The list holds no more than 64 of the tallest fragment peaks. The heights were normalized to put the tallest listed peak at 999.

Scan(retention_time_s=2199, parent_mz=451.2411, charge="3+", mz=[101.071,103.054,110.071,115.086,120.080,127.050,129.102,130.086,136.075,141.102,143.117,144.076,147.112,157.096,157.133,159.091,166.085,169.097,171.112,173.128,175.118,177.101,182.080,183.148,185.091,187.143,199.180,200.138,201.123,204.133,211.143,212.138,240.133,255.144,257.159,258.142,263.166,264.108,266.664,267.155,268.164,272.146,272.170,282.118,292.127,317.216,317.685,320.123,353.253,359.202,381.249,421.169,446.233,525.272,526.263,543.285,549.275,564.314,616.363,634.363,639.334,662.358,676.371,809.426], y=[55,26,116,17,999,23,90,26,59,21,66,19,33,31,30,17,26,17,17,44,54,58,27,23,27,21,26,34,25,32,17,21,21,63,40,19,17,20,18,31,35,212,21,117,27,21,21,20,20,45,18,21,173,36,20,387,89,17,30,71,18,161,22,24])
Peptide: SGHPLGLFPSSPR
Certainty: 99%
Modifications: none
Theoretical neutral mass: 1350.7044 Da
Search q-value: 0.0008
Neutral mass: 1350.701 Da
Stretches of unproven order: S1-H3, P4-G6
Assignments: 110.071 imm H; 120.080 imm F; 127.050 b_2-H2O; 143.117 int. LG-CO; 157.096 int. PS-CO; 171.112 int. LG; 175.118 y_1; 183.148 int. PL-CO; 185.091 int. PS; 211.143 int. PL; 255.144 y_2-NH3; 264.108 b_3-H2O; 268.164 int. PLG; 272.146 y_5 2+; 272.170 y_2; 282.118 b_3; 359.202 y_3; 381.249 int. PLGL; 446.233 y_4; 525.272 y_5-H2O; 526.263 y_5-NH3; 543.285 y_5; 549.275 b_6; 634.363 a_7; 662.358 b_7; 809.426 b_8

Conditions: Conditions of this sample: material: liver. Protease used: trypsin. Peptides were fragmented with HCD.